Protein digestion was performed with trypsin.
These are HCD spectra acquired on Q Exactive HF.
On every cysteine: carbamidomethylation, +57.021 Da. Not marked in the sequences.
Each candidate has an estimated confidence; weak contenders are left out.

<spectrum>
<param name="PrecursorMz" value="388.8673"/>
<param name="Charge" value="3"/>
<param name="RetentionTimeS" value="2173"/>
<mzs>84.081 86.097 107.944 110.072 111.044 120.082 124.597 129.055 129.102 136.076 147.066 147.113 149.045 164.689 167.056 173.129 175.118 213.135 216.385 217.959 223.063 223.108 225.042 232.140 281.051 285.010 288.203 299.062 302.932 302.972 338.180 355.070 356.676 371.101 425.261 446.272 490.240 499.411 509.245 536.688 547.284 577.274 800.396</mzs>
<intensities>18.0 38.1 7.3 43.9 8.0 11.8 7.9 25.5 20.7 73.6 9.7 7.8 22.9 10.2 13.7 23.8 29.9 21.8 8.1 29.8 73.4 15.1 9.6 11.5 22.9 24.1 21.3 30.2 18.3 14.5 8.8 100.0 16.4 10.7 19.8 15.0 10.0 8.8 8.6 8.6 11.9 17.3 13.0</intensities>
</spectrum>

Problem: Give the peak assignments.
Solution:
y1: 175.12
y2: 288.20
y3: 425.26
y3^2: 213.14
y5^2: 338.18
y8^2: 547.28
b4: 490.24
b5: 577.27
L/I immonium: 86.10
H immonium: 110.07
F immonium: 120.08
Y immonium: 136.08

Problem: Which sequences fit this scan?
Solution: AFRDSYHLR
Match confidence: confident

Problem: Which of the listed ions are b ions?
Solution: b4 and b5.

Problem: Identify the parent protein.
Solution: Vascular endothelial zinc finger 1 (VEZF1, Q14119), residues 82 to 90.

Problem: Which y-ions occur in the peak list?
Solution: y1, y2, y3, y5 and y8.

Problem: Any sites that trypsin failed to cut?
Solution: The sequence shows 1: after R3.